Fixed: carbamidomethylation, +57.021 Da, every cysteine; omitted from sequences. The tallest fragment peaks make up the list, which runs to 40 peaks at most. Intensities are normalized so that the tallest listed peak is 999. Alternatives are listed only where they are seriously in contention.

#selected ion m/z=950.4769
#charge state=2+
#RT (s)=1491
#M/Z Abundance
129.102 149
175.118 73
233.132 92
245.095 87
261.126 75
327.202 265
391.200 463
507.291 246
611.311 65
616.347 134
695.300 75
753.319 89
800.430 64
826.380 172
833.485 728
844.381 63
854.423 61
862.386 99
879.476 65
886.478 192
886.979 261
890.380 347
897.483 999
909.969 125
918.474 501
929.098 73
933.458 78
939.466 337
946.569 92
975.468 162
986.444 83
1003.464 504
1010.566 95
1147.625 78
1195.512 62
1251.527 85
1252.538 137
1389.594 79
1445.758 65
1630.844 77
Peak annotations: 391.200: y3 +PM(+15.99)K | 616.347: y5 +PK | 800.430: y7 +PS | 897.483: y8 +P | 1010.566: y9 +L | 1147.625: y10 +H | 261.126: b2 +M(+15.99)L | 753.319: b6 | 890.380: b7 +H | 1003.464: b8 +L | 129.102: y1-H2O | 327.202: y3-CH4SO | 833.485: y8-CH4SO | 879.476: y8-H2O | 946.569: y9-CH4SO | 826.380: b7-CH4SO | 939.466: b8-CH4SO | 986.444: b8-NH3 | 1445.758: b13-CH4SO | 233.132: a2 | 862.386: a7 | 975.468: a8 | 918.474: parent-CH4SO^2 | 245.095: int. PM(+15.99) | 507.291: int. PPSPK
Interpretation: M(+15.99)LNTNYHLPPSPKPM(+15.99)K, 0.90
Modifications: oxidation on M1 and oxidation on M15
Formula: C84H134N22O24S2
Theoretical neutral mass: 1898.9383 Da
Precursor mass error: +0.5 ppm
Matched intensity: 80%
Source protein: ATP synthase F(0) complex subunit 8 (MT-ATP8, P03928)
Position in protein: 28-43
Species: Homo sapiens
Measured neutral mass: 1898.939 Da
Stretches of unproven order: M1-L2, N3-Y6, P10-S11, P12-K13, P14-K16

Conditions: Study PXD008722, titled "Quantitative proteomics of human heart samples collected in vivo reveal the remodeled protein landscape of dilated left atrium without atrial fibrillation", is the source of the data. Material from Homo sapiens was analysed. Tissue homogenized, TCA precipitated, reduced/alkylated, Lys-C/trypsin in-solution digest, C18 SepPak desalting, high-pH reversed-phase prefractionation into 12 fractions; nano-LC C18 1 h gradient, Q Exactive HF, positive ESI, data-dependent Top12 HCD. Recorded for this sample: material: right atrium biopsy; clinical group: mitral valve regurgitation; fraction: 11. Digestion: trypsin. The data were collected using HCD fragmentation.